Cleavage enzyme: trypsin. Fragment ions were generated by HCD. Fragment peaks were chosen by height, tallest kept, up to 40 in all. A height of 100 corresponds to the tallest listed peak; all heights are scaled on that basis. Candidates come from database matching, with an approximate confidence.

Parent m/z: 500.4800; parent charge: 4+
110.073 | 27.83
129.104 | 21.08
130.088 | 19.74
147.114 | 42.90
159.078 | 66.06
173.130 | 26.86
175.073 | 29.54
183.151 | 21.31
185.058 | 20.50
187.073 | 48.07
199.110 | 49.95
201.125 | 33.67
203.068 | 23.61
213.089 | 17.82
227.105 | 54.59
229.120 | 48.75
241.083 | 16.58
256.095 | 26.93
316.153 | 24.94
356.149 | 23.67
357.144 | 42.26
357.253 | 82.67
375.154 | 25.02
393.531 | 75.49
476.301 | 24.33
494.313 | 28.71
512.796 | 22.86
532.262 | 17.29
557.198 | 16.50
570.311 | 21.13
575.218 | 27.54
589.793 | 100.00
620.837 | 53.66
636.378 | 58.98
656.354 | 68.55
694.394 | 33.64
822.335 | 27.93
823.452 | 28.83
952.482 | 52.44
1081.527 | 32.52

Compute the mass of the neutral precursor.
Applying (m/z − 1.00728) × 4 yields 1997.891 Da.

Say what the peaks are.
m/z 147.114: y1 +K
m/z 357.253: y3 +PI
m/z 494.313: y4 +H
m/z 694.394: y6 +AE
m/z 952.482: y8 +EE
m/z 1081.527: y9 +E
m/z 589.793: y10²⁺ +P
m/z 393.531: y10³⁺
m/z 203.068: b2 +DS
m/z 375.154: b4 +AT
m/z 129.104: y1-H2O
m/z 130.088: y1-NH3
m/z 476.301: y4-H2O
m/z 532.262: y9-H2O²⁺
m/z 185.058: b2-H2O
m/z 256.095: b3-H2O
m/z 357.144: b4-H2O
m/z 575.218: b6-H2O
m/z 175.073: a2
m/z 159.078: SA internal
m/z 173.130: SL-CO internal
m/z 199.110: PE-CO internal
m/z 201.125: SL internal
m/z 213.089: DP internal
m/z 227.105: PE internal
m/z 229.120: LD internal
m/z 316.153: SLD internal
m/z 356.149: PEE internal
m/z 110.073: Imm-H

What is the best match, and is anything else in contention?
DSATMSLDPEEEAEHPIK
Estimated confidence: near certain